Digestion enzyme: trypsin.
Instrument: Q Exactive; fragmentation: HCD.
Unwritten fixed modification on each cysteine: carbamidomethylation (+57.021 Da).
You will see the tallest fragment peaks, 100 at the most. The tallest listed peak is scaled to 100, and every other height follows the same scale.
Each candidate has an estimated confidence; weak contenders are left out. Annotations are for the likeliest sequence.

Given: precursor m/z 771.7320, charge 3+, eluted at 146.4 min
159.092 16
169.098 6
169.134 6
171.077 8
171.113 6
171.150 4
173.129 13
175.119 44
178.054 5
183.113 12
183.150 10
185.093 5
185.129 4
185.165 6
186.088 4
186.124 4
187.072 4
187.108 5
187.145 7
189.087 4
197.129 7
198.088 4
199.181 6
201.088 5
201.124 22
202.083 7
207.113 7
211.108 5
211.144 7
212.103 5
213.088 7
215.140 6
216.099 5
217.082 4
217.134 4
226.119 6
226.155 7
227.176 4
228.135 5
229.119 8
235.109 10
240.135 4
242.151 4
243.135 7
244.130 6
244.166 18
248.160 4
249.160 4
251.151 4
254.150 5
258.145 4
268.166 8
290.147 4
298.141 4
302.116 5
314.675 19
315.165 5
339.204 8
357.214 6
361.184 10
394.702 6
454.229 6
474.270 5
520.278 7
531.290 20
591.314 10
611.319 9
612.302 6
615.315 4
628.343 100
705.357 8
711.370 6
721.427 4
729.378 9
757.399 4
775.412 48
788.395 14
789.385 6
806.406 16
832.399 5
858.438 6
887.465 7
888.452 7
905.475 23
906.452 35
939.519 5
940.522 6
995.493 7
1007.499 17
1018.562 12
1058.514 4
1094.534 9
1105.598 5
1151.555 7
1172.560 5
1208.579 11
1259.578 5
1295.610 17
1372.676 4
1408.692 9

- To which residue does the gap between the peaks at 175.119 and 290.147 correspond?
  The gap is 115.028, which matches aspartate (D), residue mass 115.027.

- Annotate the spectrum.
  - 171.08: internal-ST-H2O
- 171.11: internal-GI
- 173.13: internal-TV-CO
- 175.12: y1
- 183.11: internal-TV-H2O
- 185.13: internal-IA
- 186.09: internal-AN
- 187.07: internal-AD
- 189.09: internal-ST
- 198.09: internal-NT-H2O
- 201.12: internal-TV
- 202.08: internal-SGG
- 207.11: internal-YA-CO
- 216.10: internal-NT
- 226.12: b2-H2O
- 229.12: internal-DL
- 235.11: internal-YA
- 240.14: internal-LSG-H2O
- 242.15: internal-GIA
- 244.13: b2
- 258.15: internal-LSG
- 268.17: internal-PGI
- 290.15: y2
- 314.68: y6(2+)
- 315.17: internal-NTV
- 339.20: b3-H2O
- 357.21: b3
- 361.18: y3
- 394.70: b7-H2O(2+)
- 454.23: internal-PGIAD
- 474.27: y4
- 520.28: b4
- 531.29: y5
- 591.31: b5
- 611.32: y6-NH3
- 628.34: y6
- 705.36: b6
- 757.40: y7-H2O
- 775.41: y7
- 788.40: b7-H2O
- 789.39: b7-NH3
- 806.41: b7
- 887.47: b8-H2O
- 888.45: b8-NH3
- 905.48: b8
- 906.45: y8
- 1007.50: y9
- 1018.56: b9
- 1094.53: y10
- 1105.60: b10
- 1151.56: y11
- 1208.58: y12
- 1295.61: y13
- 1408.69: y14

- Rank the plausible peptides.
    KDLYANTVLSGGSTMFPGIADR | 90%